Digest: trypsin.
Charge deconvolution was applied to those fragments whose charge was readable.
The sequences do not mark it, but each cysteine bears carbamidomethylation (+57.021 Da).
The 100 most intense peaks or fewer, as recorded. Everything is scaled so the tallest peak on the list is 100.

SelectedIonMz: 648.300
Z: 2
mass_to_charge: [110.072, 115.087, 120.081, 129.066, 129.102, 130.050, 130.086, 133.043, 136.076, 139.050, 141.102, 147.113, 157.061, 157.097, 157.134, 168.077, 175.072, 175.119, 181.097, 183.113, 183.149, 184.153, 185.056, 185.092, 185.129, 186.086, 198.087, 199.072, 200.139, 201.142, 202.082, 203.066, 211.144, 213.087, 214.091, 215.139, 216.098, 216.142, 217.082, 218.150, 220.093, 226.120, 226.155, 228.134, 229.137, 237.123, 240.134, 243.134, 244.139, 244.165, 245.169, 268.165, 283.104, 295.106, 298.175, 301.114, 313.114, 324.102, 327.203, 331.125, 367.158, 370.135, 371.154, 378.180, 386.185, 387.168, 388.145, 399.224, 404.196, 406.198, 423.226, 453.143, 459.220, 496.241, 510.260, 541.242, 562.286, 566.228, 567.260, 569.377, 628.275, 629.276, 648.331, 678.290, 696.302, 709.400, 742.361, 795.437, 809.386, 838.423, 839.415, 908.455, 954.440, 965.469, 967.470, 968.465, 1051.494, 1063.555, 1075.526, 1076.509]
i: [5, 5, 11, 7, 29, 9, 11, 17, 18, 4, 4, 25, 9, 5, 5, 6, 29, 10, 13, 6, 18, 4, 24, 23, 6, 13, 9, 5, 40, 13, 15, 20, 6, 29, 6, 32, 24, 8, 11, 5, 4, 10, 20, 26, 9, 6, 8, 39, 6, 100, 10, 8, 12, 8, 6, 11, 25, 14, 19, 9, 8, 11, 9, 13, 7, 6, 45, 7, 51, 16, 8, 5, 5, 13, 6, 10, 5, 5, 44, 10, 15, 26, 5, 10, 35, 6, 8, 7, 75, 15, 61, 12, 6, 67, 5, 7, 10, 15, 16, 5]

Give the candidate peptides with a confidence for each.
DSQGVLEYCPK (very strong, 99%)

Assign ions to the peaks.
m/z 129.102: y1-H2O
m/z 130.086: y1-NH3
m/z 133.043: immonium C(cam)
m/z 136.076: immonium Y
m/z 147.113: y1
m/z 157.097: internal GV
m/z 175.072: a2
m/z 185.056: b2-H2O
m/z 186.086: internal QG
m/z 198.087: internal SQ-H2O
m/z 203.066: b2
m/z 215.139: internal LE-CO
m/z 216.098: internal SQ
m/z 216.142: internal LE-CO isotope
m/z 226.155: y2-H2O
m/z 243.134: internal LE
m/z 244.139: internal LE isotope
m/z 244.165: y2
m/z 245.169: y2 isotope
m/z 313.114: b3-H2O
m/z 324.102: internal YC
m/z 331.125: b3
m/z 370.135: b4-H2O
m/z 386.185: y3-H2O
m/z 387.168: y3-NH3
m/z 388.145: b4
m/z 399.224: internal GVLE
m/z 404.196: y3
m/z 406.198: internal LEY
m/z 453.143: internal EYC
m/z 566.228: internal LEYC
m/z 567.260: y4
m/z 678.290: y5-H2O
m/z 696.302: y5
m/z 809.386: y6
m/z 908.455: y7
m/z 965.469: y8
m/z 1075.526: y9-H2O
m/z 1076.509: y9-NH3

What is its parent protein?
PITH domain-containing protein CG6153 (LOC118273217, A0A9R0DA94, Spodoptera frugiperda), residues 127 to 137.

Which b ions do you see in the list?
b2, b3 and b4.